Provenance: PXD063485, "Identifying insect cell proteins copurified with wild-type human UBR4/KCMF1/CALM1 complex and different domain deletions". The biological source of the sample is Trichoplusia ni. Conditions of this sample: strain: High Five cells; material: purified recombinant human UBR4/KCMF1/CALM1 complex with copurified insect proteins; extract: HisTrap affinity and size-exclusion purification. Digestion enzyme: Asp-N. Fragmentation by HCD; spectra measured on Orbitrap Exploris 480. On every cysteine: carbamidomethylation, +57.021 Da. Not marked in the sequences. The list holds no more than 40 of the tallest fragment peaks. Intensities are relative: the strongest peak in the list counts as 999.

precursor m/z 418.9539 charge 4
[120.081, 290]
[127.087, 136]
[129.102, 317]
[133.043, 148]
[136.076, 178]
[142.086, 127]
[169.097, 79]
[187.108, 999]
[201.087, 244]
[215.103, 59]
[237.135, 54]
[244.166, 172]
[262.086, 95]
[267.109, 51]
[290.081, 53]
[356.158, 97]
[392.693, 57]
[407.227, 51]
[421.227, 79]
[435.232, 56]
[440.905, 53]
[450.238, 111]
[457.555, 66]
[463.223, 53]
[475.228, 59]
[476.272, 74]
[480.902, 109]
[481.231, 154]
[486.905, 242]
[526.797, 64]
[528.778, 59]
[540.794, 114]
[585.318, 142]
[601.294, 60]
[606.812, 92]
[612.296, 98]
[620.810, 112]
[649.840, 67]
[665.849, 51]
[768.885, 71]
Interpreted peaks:
a2 187.11
y2-H2O 201.09
y12^3 486.91
C(cam) immonium 133.04
y10^2 585.32
y3 356.16
y11^2 649.84
b2 215.10
y9^2 528.78
Peptide call: DVCEIRESTKVHEA
How sure: 90%
Close rivals: none in contention
Calculated monoisotopic mass: 1671.7886 Da | Precursor error: -1.3 ppm | Backbone bonds with an ion: 5 of 13 | Species: Trichoplusia ni | Measured neutral mass: 1671.786 Da